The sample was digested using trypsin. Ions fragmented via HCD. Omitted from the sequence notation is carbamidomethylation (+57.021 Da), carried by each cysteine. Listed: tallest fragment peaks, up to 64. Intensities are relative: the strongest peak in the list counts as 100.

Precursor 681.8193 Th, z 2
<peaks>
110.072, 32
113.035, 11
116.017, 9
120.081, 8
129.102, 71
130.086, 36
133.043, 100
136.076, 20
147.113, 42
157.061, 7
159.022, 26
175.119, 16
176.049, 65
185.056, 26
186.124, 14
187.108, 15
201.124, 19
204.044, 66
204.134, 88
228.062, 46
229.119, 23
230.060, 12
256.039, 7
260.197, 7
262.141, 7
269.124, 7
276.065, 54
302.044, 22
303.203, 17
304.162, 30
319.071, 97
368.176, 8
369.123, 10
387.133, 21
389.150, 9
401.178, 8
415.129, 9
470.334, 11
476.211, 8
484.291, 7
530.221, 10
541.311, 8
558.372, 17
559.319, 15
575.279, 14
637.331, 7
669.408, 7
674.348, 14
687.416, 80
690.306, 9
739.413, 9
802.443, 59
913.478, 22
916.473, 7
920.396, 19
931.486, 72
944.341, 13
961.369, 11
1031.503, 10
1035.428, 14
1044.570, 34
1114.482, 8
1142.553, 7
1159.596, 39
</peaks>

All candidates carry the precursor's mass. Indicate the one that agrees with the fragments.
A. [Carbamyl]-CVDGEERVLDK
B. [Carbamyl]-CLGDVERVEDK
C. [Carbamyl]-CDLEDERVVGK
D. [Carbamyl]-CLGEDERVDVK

C
How many b and y ions does each candidate match? 4 for A, 4 for B, 12 for C and 3 for D.

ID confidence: 0.99
Identified fragments: 147.113 [y1], 204.134 [y2], 303.203 [y3], 558.372 [y5], 687.416 [y6], 802.443 [y7], 931.486 [y8], 1044.570 [y9], 1159.596 [y10], 204.044 [b1], 319.071 [b2], 961.369 [b7], 129.102 [y1-H2O], 130.086 [y1-NH3], 186.124 [y2-H2O], 187.108 [y2-NH3], 669.408 [y6-H2O], 913.478 [y8-H2O], 944.341 [b7-NH3], 176.049 [a1], 201.124 [internal DL-CO], 229.119 [internal DL], 401.178 [internal DER], 484.291 [internal ERVV], 530.221 [internal EDER], 133.043 [immonium C(cam)]